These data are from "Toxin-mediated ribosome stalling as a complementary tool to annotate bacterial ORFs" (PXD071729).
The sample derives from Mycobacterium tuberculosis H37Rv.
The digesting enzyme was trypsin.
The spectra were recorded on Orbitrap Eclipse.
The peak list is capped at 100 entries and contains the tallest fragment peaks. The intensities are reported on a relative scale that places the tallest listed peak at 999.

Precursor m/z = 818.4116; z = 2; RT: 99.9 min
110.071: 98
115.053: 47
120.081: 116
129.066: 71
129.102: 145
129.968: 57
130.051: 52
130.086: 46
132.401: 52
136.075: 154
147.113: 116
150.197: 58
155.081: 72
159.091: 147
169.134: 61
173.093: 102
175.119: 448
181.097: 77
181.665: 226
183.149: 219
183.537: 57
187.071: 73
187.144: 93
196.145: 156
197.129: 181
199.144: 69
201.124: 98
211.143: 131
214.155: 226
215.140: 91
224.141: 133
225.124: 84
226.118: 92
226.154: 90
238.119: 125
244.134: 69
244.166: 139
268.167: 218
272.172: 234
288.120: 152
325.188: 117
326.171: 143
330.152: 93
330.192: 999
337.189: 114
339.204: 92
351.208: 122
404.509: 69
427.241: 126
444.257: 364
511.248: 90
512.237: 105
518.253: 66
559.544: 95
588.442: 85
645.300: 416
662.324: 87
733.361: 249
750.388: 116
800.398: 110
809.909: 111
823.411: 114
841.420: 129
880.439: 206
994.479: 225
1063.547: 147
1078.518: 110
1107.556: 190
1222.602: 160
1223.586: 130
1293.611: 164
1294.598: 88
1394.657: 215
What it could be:
  QLTADLNFAW(diox)PTAR [fairly high]
Cleavages seen: 10 of 13
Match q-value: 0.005
Protein match: Biotin-dependent long chain acyl-coenzyme A carboxylase beta4 subunit (accD4, O53578)
Residues: 419-432
Precursor neutral mass: 1634.809 Da
Fragment annotation: y1 (175.12), y4 (444.26), y5 (662.32), y6 (733.36), y7 (880.44), y8 (994.48), y9 (1107.56), y10 (1222.60), y11 (1293.61), y12 (1394.66), y5-NH3 (645.30), b2-H2O (224.14), b2-NH3 (225.12), b3-H2O (325.19), b3-NH3 (326.17), b5-H2O (511.25), b5-NH3 (512.24), a2 (214.16), precursor-NH3(2+) (809.91), TAD internal (288.12), immonium F (120.08), immonium W (159.09)